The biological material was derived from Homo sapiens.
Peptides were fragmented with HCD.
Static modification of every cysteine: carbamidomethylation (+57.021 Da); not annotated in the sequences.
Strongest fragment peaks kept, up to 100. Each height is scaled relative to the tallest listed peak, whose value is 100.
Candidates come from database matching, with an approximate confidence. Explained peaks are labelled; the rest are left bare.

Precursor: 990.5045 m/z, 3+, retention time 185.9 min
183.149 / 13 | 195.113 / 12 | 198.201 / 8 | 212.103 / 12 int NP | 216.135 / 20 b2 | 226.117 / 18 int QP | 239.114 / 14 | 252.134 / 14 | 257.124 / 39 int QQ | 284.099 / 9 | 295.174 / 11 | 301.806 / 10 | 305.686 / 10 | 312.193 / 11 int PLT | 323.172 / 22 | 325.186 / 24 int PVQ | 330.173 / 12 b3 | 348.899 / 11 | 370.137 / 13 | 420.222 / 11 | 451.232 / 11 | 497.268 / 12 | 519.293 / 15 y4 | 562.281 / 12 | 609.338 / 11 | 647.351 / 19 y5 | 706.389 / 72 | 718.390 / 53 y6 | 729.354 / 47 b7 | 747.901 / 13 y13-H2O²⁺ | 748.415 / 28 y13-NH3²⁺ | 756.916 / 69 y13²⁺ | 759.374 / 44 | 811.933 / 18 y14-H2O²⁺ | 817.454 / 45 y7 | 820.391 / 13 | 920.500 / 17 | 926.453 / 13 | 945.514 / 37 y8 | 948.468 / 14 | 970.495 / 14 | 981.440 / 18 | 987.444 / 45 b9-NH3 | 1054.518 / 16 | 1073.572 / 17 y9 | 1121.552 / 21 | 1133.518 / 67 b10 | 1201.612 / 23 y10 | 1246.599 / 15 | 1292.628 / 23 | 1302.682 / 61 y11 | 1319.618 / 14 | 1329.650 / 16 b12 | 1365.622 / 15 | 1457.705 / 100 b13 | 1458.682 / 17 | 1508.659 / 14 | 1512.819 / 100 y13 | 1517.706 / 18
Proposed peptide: SKNPSTNFQEPVQPLTQQQVAQMQLK
Confidence in the match: very high, 99%
Matched intensity: 62%
Cleavages seen: 14 of 25
From protein: Spermidine synthase (SRM, P19623)
Residues: 252-277
Neutral mass: 2968.492 Da